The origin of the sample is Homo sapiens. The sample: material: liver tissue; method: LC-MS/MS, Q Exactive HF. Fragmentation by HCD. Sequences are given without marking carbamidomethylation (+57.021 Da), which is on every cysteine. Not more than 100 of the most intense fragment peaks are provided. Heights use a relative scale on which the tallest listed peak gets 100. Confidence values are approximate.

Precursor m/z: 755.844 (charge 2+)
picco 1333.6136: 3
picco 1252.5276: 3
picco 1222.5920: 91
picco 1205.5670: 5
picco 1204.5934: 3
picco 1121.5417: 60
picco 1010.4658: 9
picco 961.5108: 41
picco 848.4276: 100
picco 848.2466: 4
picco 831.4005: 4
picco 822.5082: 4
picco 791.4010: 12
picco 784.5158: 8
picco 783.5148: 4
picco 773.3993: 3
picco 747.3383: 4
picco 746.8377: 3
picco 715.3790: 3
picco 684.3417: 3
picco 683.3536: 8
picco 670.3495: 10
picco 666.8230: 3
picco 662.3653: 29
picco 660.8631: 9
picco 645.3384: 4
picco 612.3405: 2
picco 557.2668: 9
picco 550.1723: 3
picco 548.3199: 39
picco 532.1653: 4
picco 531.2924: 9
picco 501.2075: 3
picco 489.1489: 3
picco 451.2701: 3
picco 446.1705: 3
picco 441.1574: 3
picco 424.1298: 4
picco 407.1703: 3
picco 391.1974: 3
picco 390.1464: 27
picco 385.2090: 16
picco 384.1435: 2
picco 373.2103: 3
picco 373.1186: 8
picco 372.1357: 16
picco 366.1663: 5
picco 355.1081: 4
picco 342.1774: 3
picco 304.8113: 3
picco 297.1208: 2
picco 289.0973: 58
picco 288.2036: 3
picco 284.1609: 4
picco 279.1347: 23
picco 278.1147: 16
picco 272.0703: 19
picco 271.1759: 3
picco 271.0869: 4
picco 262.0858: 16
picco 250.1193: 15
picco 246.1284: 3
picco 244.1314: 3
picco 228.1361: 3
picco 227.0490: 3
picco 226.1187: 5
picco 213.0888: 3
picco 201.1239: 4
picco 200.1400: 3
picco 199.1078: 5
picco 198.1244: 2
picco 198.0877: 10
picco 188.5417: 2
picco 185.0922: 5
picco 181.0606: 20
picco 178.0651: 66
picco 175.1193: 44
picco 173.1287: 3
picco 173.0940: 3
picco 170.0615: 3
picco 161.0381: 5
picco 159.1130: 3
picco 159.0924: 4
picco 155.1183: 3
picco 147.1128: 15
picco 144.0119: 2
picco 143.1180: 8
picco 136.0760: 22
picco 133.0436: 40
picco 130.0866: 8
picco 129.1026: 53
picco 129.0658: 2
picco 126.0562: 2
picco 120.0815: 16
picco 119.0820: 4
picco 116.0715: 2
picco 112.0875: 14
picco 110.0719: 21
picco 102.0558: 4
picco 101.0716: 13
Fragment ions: y1 175.1193 | y2 288.2036 | y3 451.2701 | y4 548.3199 | y5 662.3653 | y6 791.4010 | y7 848.4276 | y8 961.5108 | y9 1121.5417 | y10 1222.5920 | b2 289.0973 | b3 390.1464 | b4 550.1723 | y2-NH3 271.1759 | y4-NH3 531.2924 | y5-NH3 645.3384 | y6-H2O 773.3993 | y7-NH3 831.4005 | y10-NH3 1205.5670 | y11-NH3 1333.6136 | y11-H2O++ 666.8230 | b2-H2O 271.0869 | b2-NH3 272.0703 | b3-H2O 372.1357 | b3-NH3 373.1186 | b4-H2O 532.1653 | a1 133.0436 | precursor-H2O++ 746.8377 | TC internal 262.0858 | Imm-Q 101.0716 | Imm-E 102.0558 | Imm-R-NH3 112.0875 | Imm-Y 136.0760 | precursor-H2O++ isotope 747.3383
Leading candidate: CQTCLGENPYIR (almost certain)
Cleavages seen: 10 of 11
Taxon: Homo sapiens
Measured neutral mass: 1509.673 Da